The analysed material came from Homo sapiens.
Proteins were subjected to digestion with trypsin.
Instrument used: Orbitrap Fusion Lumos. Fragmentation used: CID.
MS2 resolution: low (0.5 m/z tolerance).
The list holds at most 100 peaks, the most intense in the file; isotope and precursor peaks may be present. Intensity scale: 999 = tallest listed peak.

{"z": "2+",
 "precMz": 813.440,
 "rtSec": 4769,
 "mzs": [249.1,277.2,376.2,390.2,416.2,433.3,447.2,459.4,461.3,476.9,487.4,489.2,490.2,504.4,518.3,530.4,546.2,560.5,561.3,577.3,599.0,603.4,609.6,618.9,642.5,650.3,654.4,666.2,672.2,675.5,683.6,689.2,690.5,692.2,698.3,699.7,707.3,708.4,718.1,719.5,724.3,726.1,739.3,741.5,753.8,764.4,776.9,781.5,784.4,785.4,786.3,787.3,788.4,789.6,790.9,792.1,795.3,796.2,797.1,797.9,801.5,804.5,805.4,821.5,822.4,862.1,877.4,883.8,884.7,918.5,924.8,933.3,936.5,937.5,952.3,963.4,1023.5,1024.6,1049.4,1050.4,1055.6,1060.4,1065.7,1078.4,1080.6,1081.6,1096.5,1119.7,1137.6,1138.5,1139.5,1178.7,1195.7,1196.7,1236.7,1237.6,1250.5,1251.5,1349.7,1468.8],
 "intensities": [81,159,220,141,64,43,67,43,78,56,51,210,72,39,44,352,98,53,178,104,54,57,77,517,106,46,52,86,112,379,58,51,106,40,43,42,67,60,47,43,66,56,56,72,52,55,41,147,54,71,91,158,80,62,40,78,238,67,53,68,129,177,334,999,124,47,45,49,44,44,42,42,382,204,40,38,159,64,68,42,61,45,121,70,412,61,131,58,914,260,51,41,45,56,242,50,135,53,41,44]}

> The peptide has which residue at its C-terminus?
Lysine (K)

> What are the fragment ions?
* 376.2 = y1 +K(+229.16)
* 504.4 = y2 +Q
* 561.3 = y3 +G
* 724.3 = y4 +Y
* 821.5 = y5 +P
* 936.5 = y6 +D
* 1023.5 = y7 +S
* 1080.6 = y8 +G
* 1137.6 = y9 +G
* 1236.7 = y10 +V
* 618.9 = y10(2+)
* 1349.7 = y11 +I
* 675.5 = y11(2+)
* 277.2 = b2 +LY
* 390.2 = b3 +I
* 489.2 = b4 +V
* 546.2 = b5 +G
* 603.4 = b6 +G
* 690.5 = b7 +S
* 805.4 = b8 +D
* 1065.7 = b10 +PY
* 1250.5 = b12 +GQ
* 487.4 = y2-NH3
* 918.5 = y6-H2O
* 249.1 = a2
* 461.3 = a4
* 518.3 = a5
* 490.2 = b4 13C
* 822.4 = y5 13C
* 937.5 = y6 13C
* 1024.6 = y7 13C
* 1081.6 = y8 13C
* 1138.5 = y9 13C
* 1237.6 = y10 13C
* 1251.5 = b12 13C

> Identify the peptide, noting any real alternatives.
LYIVGGSDPYGQK(+229.16)
Chance of being right: 0.99

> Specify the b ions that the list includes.
b2, b3, b4, b5, b6, b7, b8, b10 and b12.

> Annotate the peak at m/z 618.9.
Identity of m/z 618.9: y10(2+) - the last 10 residues (VGGSDPYGQK), charge 2+.

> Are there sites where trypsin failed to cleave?
No, none.

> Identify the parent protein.
Influenza virus NS1A-binding protein (IVNS1ABP, Q9Y6Y0), residues 465 to 477.